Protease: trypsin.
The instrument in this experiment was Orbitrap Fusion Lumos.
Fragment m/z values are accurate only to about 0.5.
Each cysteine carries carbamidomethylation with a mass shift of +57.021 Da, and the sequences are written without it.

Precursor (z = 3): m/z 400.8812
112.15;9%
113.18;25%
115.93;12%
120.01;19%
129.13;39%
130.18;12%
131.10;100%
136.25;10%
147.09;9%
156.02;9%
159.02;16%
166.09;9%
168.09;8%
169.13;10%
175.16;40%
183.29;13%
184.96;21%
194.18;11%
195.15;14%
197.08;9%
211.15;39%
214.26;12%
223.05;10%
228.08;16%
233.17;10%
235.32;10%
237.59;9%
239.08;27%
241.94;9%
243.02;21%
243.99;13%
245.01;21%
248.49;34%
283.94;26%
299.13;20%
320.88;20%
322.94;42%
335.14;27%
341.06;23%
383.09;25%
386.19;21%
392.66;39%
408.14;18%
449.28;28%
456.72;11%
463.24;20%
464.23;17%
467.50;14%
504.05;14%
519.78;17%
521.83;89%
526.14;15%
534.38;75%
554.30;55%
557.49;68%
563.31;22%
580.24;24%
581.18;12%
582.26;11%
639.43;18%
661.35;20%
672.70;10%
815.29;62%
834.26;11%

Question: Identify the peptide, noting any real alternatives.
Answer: SAARPALAQCR
Estimated confidence: 99%

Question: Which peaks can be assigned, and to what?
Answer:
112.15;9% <?>
113.18;25% <?>
115.93;12% <?>
120.01;19% <?>
129.13;39% <?>
130.18;12% <?>
131.10;100% <a2>
136.25;10% <?>
147.09;9% <?>
156.02;9% <?>
159.02;16% <b2>
166.09;9% <?>
168.09;8% <y2²⁺>
169.13;10% <?>
175.16;40% <y1>
183.29;13% <?>
184.96;21% <?>
194.18;11% <?>
195.15;14% <?>
197.08;9% <?>
211.15;39% <?>
214.26;12% <?>
223.05;10% <?>
228.08;16% <?>
233.17;10% <?>
235.32;10% <?>
237.59;9% <?>
239.08;27% <?>
241.94;9% <?>
243.02;21% <?>
243.99;13% <?>
245.01;21% <?>
248.49;34% <?>
283.94;26% <?>
299.13;20% <?>
320.88;20% <?>
322.94;42% <?>
335.14;27% <y2>
341.06;23% <?>
383.09;25% <?>
386.19;21% <b4>
392.66;39% <?>
408.14;18% <y7²⁺>
449.28;28% <?>
456.72;11% <?>
463.24;20% <y3>
464.23;17% <?>
467.50;14% <?>
504.05;14% <?>
519.78;17% <?>
521.83;89% <y9²⁺>
526.14;15% <?>
534.38;75% <y4>
554.30;55% <b6>
557.49;68% <y10²⁺>
563.31;22% <?>
580.24;24% <?>
581.18;12% <?>
582.26;11% <?>
639.43;18% <?>
661.35;20% <?>
672.70;10% <?>
815.29;62% <y7>
834.26;11% <?>

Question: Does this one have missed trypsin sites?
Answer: No missed cleavages.

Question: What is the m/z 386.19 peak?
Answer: Ion b4 is the peak at m/z 386.19: the first 4 residues (SAAR), charge 1+.